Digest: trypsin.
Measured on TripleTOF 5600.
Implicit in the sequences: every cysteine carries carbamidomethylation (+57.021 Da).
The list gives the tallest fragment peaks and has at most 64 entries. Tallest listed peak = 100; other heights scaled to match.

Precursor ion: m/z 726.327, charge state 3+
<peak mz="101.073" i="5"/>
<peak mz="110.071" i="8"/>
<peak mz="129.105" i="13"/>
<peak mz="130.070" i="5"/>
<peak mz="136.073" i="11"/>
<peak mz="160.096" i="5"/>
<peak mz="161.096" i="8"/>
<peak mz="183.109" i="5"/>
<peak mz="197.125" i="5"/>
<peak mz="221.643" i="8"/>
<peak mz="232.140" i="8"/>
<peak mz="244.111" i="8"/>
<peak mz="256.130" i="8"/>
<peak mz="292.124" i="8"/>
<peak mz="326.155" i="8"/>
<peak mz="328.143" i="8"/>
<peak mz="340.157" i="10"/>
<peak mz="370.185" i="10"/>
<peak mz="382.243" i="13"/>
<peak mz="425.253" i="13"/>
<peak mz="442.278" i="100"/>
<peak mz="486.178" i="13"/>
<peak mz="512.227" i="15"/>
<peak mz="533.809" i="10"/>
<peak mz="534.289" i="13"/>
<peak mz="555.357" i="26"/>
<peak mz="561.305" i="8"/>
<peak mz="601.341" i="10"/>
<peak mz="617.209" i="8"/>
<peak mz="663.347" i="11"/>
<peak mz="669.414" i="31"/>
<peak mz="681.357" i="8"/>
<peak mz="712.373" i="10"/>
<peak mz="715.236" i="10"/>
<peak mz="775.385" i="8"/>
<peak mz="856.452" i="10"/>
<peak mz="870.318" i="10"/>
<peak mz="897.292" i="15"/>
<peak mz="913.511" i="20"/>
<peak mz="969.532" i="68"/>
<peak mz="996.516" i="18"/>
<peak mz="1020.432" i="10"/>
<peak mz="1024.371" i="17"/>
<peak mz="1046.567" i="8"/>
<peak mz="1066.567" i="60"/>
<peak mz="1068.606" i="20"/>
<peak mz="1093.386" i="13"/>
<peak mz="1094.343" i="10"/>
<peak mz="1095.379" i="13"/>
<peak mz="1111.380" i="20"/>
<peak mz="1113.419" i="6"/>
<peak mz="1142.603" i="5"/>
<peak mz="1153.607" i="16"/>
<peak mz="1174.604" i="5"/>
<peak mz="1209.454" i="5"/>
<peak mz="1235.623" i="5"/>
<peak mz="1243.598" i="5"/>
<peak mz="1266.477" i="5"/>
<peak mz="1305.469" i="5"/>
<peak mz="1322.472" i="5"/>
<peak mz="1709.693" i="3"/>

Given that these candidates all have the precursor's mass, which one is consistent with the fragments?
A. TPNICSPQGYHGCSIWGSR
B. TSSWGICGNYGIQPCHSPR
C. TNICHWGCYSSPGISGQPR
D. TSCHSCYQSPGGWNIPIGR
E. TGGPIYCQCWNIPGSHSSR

TSCHSCYQSPGGWNIPIGR, labeled D. Matched b and y ions: 0 for A, 0 for B, 0 for C, 12 for D and 0 for E.

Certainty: 99%
Peak labels: y2+ (232.140) | y4+ (442.278) | y4++ (221.643) | y5+ (555.357) | y6+ (669.414) | y9+ (969.532) | y10+ (1066.567) | y11+ (1153.607) | b4+ (486.178) | b8+ (1024.371) | b9+ (1111.380) | b12+ (1322.472) | y4-NH3+ (425.253) | b6-H2O+ (715.236) | b9-H2O+ (1093.386) | b12-NH3+ (1305.469) | int(PGGWN) (512.227) | immonium Q (101.073) | immonium H (110.071) | immonium Y (136.073)